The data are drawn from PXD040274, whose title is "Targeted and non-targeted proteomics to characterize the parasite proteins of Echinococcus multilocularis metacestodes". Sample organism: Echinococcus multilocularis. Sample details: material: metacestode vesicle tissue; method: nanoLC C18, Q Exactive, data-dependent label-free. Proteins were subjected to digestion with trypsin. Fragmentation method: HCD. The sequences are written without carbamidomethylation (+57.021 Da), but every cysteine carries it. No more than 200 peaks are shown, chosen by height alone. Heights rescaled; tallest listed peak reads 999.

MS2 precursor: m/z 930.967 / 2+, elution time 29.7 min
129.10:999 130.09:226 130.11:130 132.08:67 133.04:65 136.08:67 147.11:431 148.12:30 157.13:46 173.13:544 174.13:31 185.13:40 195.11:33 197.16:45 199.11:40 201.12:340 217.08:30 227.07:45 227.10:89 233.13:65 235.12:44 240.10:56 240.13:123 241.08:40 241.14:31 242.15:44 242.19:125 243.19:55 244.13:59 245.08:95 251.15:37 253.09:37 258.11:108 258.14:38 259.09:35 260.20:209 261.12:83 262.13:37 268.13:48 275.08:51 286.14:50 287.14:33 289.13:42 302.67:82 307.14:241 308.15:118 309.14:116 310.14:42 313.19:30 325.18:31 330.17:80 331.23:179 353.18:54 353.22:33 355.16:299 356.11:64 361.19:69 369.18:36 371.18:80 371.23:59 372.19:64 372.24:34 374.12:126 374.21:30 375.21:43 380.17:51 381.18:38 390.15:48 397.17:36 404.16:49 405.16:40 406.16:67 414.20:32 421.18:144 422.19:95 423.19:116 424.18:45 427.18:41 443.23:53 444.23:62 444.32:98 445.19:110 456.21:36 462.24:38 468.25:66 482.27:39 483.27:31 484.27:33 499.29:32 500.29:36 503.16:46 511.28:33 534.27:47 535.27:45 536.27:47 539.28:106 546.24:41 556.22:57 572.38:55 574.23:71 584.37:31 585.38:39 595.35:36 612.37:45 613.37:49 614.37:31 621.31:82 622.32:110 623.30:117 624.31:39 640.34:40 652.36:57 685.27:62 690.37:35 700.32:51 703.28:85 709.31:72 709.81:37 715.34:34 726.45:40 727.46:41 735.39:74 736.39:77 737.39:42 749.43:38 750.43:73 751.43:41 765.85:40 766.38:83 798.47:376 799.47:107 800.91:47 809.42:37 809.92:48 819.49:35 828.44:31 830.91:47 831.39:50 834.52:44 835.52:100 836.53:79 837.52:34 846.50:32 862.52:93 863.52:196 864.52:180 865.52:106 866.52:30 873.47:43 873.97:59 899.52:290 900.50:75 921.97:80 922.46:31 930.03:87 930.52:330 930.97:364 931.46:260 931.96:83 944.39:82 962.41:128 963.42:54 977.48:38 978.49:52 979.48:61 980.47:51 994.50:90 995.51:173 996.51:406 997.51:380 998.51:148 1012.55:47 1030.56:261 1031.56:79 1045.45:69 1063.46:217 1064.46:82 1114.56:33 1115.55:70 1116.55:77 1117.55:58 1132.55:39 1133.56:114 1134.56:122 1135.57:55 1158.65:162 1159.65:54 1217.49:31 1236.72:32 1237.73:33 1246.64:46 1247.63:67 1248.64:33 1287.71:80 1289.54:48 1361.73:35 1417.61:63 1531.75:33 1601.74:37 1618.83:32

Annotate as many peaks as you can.
y1-H2O 129.10; y1-NH3 130.09; y1-H2O 13C 130.11; y1 147.11; y1 13C 148.12; int. LA-CO 157.13; a2 173.13; a2 13C 174.13; int. LA 185.13; int. TP 199.11; b2 201.12; int. ED-CO 217.08; int. ED-H2O 227.07; int. PE 227.10; int. EQ-H2O 240.10; int. EE-H2O 241.08; int. QL 242.15; y2-H2O 242.19; int. ED 245.08; int. EQ 258.11; int. EE 259.09; y2 260.20; int. QLA 313.19; b3 330.17; y3 331.23; int. PEQ 355.16; int. EDE-H2O 356.11; int. KMT 361.19; int. EDE 374.12; b4-H2O 427.18; y4 444.32; b4 445.19; int. PEQL 468.25; int. EDEE 503.16; int. PEQLA 539.28; a5 546.24; b5-H2O 556.22; y5 572.38; b5 574.23; int. PEQLAI 652.36; b6-H2O 685.27; b6 703.28; b12++ 709.31; b13++ 765.85; y13++ 766.38; y7 798.47; y7 13C 799.47; y14++ 830.91; y8 899.52; p-NH3++ 922.46; p++ 930.97; b8 962.41; b8 13C 963.42; y9-H2O 1012.55; y9 1030.56; y9 13C 1031.56; b9-H2O 1045.45; b9 1063.46; b9 13C 1064.46; y10 1158.65; y10 13C 1159.65; b12 1417.61; y13 1531.75; b14 1601.74

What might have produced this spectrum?
SLEDEEKMTPEQLAIK
Estimated probability: 99%
Other contenders: none close

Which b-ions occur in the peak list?
b2, b3, b4, b5, b6, b8, b9, b12, b13 and b14.

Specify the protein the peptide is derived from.
26S proteasome non-ATPase regulatory subunit 14 (EmuJ_001166800, A0A068XTY8), residues 261 to 276.

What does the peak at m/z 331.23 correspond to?
The ion observed at m/z 331.23 is y3. It represents the last 3 residues (AIK), charge 1+.